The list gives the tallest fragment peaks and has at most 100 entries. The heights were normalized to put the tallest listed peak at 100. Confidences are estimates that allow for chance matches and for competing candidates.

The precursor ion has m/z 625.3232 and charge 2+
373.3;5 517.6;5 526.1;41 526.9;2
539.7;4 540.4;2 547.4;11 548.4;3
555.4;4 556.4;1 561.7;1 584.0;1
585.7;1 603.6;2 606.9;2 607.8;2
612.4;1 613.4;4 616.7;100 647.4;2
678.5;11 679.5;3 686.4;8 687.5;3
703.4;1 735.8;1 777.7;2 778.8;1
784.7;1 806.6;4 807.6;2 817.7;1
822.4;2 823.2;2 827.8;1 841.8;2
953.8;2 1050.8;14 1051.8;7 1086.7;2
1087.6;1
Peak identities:
547.4 y5
678.5 y6 +M
806.6 y7 +Q
1050.8 y9 +PF
526.1 y9++
555.4 b5-NH3
686.4 b6-NH3
1086.7 b10-NH3
616.7 p-H2O++
548.4 y5 M+1
556.4 b5-NH3 M+1
679.5 y6 M+1
687.5 b6-NH3 M+1
807.6 y7 M+1
1051.8 y9 M+1
1087.6 b10-NH3 M+1
Peptide candidates: {"QAPFQMPFGVK": 0.99}
Mods: none
Mass error: -0.5 ppm
Explained intensity: 81%
Bonds covered: 4 of 10
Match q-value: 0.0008
Protein: Gamma carbonic anhydrase (SELMODRAFT_145865, D8RCC3)
Measured neutral mass: 1248.632 Da
Residues the ladder does not order: Q1-A2, P3-F4, P7-K11

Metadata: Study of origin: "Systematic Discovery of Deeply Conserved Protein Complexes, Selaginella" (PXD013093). The sample originates from Selaginella moellendorffii. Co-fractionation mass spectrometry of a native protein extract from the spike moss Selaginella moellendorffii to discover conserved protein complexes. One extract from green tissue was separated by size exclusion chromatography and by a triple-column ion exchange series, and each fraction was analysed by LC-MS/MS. Sample conditions: run type: fraction series; material: green tissue; extract: native protein extract, size exclusion chromatography; fraction: SEC fraction 04. Protein cleavage by trypsin. Instrument for these spectra: Orbitrap Fusion Lumos. Fragment tolerance: 0.5 m/z.